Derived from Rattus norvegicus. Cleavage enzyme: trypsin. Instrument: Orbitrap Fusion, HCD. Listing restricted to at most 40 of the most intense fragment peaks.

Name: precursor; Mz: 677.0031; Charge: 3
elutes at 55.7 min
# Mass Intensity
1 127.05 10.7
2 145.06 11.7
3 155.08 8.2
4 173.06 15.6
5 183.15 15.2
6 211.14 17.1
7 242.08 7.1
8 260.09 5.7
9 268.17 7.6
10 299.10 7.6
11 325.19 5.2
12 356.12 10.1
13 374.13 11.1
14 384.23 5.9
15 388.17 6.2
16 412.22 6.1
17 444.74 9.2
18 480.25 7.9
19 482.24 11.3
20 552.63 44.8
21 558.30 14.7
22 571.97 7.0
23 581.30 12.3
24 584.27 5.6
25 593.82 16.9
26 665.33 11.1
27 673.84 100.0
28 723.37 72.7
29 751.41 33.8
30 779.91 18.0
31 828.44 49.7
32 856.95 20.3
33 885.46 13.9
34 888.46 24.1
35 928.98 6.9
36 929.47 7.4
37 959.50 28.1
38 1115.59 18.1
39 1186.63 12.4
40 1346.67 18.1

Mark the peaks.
{"482.24": "y_4", "581.30": "y_5 +V", "751.41": "y_7 +GI", "888.46": "y_8 +H", "444.74": "y_8^2+", "959.50": "y_9 +A", "480.25": "y_9^2+", "1115.59": "y_11 +GV", "558.30": "y_11^2+", "1186.63": "y_12 +A", "593.82": "y_12^2+", "1346.67": "y_13 +C(cam)", "673.84": "y_13^2+", "723.37": "y_14^2+ +V", "779.91": "y_15^2+ +L", "828.44": "y_16^2+ +P", "856.95": "y_17^2+ +G", "885.46": "y_18^2+ +G", "928.98": "y_19^2+ +S", "173.06": "b_2 +GD", "260.09": "b_3 +S", "374.13": "b_5 +GG", "584.27": "b_7 +PL", "242.08": "b_3-H2O", "299.10": "b_4-H2O", "356.12": "b_5-H2O", "665.33": "b_8-H2O", "145.06": "a_2", "155.08": "internal GP", "183.15": "internal PL-CO", "211.14": "internal PL", "268.17": "internal GPL", "325.19": "internal GGPL", "388.17": "internal VC(cam)AG"}

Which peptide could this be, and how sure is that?
GDSGGPLVC(cam)AGVAHGIVSYGR
Confidence: secure

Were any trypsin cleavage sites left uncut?
It has none.

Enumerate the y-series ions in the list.
y4, y5, y7, y8, y9, y11, y12, y13, y14, y15, y16, y17, y18 and y19.

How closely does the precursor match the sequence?
Error +1.4 ppm vs. calculated m/z 677.0022.